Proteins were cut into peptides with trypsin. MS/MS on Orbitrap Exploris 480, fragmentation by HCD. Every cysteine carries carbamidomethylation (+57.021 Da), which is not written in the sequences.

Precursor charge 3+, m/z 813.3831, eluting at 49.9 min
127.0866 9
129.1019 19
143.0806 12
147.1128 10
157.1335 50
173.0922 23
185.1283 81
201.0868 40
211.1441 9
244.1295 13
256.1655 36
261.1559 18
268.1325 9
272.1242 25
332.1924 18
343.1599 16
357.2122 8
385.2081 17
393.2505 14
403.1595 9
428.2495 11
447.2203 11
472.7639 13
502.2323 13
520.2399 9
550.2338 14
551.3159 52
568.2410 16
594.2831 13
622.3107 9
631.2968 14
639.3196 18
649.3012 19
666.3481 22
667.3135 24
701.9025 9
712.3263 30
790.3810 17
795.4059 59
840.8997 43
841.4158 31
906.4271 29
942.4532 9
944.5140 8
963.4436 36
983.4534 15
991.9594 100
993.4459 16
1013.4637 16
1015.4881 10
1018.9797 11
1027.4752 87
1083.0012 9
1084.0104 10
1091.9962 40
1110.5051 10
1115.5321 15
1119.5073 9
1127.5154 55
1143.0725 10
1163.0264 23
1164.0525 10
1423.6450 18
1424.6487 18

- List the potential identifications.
  LAAEAGNMTRPPTDASFNFDANK
Match probability: 0.99

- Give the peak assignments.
  y1-H2O 129.1019, AA internal 143.0806, y1 147.1128, a2 157.1335, AE-CO internal 173.0922, b2 185.1283, AE internal 201.0868, y2-NH3 244.1295, b3 256.1655, y2 261.1559, AAE internal 272.1242, y3 332.1924, AAEA internal 343.1599, a4 357.2122, b4 385.2081, y4 447.2203, y5 594.2831, y13++ 712.3263, y14++ 790.3810, y15++ 840.8997, y16++ 906.4271, y17++ 963.4436, y18-NH3++ 983.4534, y18++ 991.9594, y9 1013.4637, b10 1015.4881, y19++ 1027.4752, y20-H2O++ 1083.0012, y20++ 1091.9962, y21++ 1127.5154, y22++ 1163.0264, y13 1423.6450, y13 iso1 1424.6487

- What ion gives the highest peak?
  That's y18++ at m/z 991.9594, in other words the last 18 residues (GNMTRPPTDASFNFDANK), charge 2+.

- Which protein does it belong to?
  Dystrobrevin beta (Dtnb, O70585), residues 412 to 434.

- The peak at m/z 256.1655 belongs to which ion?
  The ion observed at m/z 256.1655 is b3. It represents the first 3 residues (LAA), charge 1+.

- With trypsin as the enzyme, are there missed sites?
  No missed cleavages.